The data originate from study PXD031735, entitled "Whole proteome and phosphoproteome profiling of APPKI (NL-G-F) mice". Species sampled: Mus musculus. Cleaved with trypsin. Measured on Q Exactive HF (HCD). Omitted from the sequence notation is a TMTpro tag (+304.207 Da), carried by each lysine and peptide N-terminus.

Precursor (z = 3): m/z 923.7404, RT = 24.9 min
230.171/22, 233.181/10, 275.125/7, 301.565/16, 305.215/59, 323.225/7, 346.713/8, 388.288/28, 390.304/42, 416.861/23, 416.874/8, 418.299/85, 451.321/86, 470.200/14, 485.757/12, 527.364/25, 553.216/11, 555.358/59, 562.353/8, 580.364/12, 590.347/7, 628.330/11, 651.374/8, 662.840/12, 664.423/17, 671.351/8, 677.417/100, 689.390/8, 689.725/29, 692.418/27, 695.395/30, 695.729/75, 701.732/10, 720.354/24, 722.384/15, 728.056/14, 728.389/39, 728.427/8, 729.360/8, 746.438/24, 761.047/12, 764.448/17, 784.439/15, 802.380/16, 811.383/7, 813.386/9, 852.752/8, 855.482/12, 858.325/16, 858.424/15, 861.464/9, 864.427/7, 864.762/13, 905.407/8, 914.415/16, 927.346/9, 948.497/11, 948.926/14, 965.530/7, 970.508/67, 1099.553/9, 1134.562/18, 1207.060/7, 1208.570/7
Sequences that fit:
1. LHHYDERS(ph)DGESDS(ph)PEK | 0.95
Chemical formula: C98[13C]14H173N27[15N]4O46P2; Monoisotopic mass: 2768.1977 Da; Share of listed intensity explained: 58%; From protein: Amyloid-beta A4 precursor protein-binding family A member 1 (Apba1, B2RUJ5); Position in protein: 239-255; Taxon: Mus musculus; Measured neutral mass: 2768.199 Da; Order not shown by the fragments: S8-S14
Ion assignments: 275.125 internal-HH; 305.215 whole tag; 346.713 b3++; 390.304 a1; 418.299 b1; 451.321 y1; 485.757 b5++; 527.364 a2; 553.216 internal-HHYD; 555.358 b2; 562.353 y2-H2O; 580.364 y2; 628.330 b7++; 662.840 b8-H3PO4++; 664.423 a3; 677.417 y3; 692.418 b3; 720.354 b9-H3PO4++; 746.438 y4-H3PO4; 813.386 b11-H3PO4++; 855.482 b4; 861.464 y5-H3PO4; 914.415 b13-H3PO4++; 948.497 y6-H3PO4; 970.508 b5; 1099.553 b6; 1134.562 y8-H3PO4